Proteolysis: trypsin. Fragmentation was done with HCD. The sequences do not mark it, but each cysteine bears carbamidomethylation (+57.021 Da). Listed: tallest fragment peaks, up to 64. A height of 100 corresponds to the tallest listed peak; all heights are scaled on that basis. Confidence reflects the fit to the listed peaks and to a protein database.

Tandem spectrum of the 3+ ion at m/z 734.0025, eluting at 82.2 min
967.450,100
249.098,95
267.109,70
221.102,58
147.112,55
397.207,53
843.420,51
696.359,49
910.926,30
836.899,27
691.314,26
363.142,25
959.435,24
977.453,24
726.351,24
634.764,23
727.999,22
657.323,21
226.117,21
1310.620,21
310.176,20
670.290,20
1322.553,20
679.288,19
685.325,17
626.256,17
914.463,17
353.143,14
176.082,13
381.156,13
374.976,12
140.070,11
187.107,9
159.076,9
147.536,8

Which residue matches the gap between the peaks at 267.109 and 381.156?
The residue matching the gap of 114.047 is asparagine (N), residue mass 114.043.

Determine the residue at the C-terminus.
Lysine, K.

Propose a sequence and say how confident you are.
1. EHNFTREEQDAFAIDSYK [almost certain]

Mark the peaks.
y1: 147.112
b2-18: 249.098
b2: 267.109
y2: 310.176
b3-18: 363.142
b3: 381.156
y3: 397.207
b10-18^2+: 634.764
b11-18^2+: 670.290
b11^2+: 679.288
y6: 696.359
parent-18^3+: 727.999
y14^2+: 836.899
y7: 843.420
y8: 914.463
y16^2+: 967.450

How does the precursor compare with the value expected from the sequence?
Error in ppm: -0.5 (calculated m/z 734.0029).

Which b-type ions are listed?
b2, b3 and b11.

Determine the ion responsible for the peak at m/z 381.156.
m/z 381.156: b3, the first 3 residues (EHN), charge 1+.

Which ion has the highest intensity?
m/z 967.450 corresponds to y16^2+, i.e. the last 16 residues (NFTREEQDAFAIDSYK), charge 2+.